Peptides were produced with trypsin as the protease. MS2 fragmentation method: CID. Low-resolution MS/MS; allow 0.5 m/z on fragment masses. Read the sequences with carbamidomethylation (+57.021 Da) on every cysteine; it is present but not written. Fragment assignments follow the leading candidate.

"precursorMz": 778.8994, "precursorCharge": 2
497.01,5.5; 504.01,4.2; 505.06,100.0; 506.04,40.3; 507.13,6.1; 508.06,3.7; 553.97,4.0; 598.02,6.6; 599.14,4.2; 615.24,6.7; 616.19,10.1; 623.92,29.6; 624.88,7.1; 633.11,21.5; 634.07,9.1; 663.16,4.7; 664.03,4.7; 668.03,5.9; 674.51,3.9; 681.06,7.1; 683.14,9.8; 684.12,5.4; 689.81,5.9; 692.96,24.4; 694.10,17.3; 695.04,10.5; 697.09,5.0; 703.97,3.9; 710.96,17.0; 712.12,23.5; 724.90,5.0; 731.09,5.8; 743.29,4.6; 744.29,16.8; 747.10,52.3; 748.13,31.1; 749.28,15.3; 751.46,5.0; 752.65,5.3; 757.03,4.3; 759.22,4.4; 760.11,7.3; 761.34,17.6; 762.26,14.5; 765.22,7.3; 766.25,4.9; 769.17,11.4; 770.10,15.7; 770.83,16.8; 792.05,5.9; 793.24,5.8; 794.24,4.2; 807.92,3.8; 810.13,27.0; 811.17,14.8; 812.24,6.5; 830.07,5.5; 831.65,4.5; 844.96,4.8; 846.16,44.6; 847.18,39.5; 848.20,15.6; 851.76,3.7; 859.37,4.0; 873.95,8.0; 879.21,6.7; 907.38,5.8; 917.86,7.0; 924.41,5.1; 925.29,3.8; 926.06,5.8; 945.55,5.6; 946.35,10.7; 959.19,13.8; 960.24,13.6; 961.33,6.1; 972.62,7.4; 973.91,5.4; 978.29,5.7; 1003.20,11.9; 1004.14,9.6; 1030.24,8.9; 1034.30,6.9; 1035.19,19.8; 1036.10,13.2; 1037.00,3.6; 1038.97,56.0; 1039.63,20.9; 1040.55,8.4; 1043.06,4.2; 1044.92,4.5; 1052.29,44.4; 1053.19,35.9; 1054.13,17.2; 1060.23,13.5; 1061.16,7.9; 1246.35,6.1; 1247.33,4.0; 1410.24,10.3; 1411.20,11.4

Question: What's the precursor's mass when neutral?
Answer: Neutral mass = 2 × (m/z − 1.00728) = 1555.784 Da.

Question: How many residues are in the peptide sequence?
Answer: It has 12 residues.

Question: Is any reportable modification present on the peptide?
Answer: The answer is no.

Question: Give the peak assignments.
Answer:
505.06	y(4)+
633.11	y(5)+ +Q
747.10	y(6)+ +N
846.16	y(7)+ +V
959.19	y(8)+ +L
1060.23	y(9)+ +T
497.01	b(3)+ +YFW
598.02	b(4)+ +T
710.96	b(5)+ +L
810.13	b(6)+ +V
1052.29	b(8)+ +NQ
1034.30	b(8)-H2O+
1035.19	b(8)-NH3+
683.14	a(5)+
506.04	y(4)+ iso1
634.07	y(5)+ iso1
748.13	y(6)+ iso1
811.17	b(6)+ iso1
1036.10	b(8)-NH3+ iso1
1053.19	b(8)+ iso1
1061.16	y(9)+ iso1

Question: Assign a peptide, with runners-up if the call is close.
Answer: YFWTLVNQPNFK, probability 95%

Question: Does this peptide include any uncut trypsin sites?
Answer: No missed cleavages.

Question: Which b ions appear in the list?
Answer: b3, b4, b5, b6 and b8.

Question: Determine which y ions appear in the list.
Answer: y4, y5, y6, y7, y8 and y9.

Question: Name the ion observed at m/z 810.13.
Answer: m/z 810.13: b(6)+, the first 6 residues (YFWTLV), charge 1+.